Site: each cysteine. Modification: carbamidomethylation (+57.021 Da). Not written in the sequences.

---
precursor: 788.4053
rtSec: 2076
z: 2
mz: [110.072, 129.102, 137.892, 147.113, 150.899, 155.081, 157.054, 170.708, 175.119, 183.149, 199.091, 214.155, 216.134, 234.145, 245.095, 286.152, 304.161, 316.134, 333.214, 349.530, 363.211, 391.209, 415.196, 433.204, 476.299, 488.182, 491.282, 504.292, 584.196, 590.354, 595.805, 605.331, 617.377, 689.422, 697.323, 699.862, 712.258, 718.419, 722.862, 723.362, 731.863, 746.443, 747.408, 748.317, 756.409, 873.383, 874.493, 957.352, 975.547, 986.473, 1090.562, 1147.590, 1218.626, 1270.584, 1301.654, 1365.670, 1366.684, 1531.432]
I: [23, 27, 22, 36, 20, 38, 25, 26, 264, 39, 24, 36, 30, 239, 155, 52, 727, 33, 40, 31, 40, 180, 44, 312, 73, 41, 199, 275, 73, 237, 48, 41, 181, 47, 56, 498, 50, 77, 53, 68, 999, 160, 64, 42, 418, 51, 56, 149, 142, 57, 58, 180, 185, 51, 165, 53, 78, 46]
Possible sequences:
1. IPM[Oxidation]AGDTQGVVGTVSK: 99%
Molecular formula: C66H114N18O24S | Backbone bonds with an ion: 14 of 15 | Protein's organism: Homo sapiens | Residues whose order the peaks leave open: G12-T13
Explained peaks: 129.10 (y1-H2O), 147.11 (y1), 183.15 (a2), 216.13 (y2-H2O), 234.15 (y2), 316.13 (PM[Oxidation]A internal), 333.21 (y3), 488.18 (PM[Oxidation]AGD internal), 491.28 (y5), 590.35 (y6), 689.42 (y7), 699.86 (y15-CH4SO++), 722.86 (y15-H2O++), 723.36 (y15-NH3++), 731.86 (y15++), 746.44 (y8), 756.41 (precursor-CH4SO++), 874.49 (y9), 975.55 (y10), 986.47 (b10), 1090.56 (y11), 1147.59 (y12), 1218.63 (y13), 1365.67 (y14), 1366.68 (y14 isotope)

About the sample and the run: This sample is of Homo sapiens origin. Cleavage enzyme: trypsin. The fragments were produced by HCD.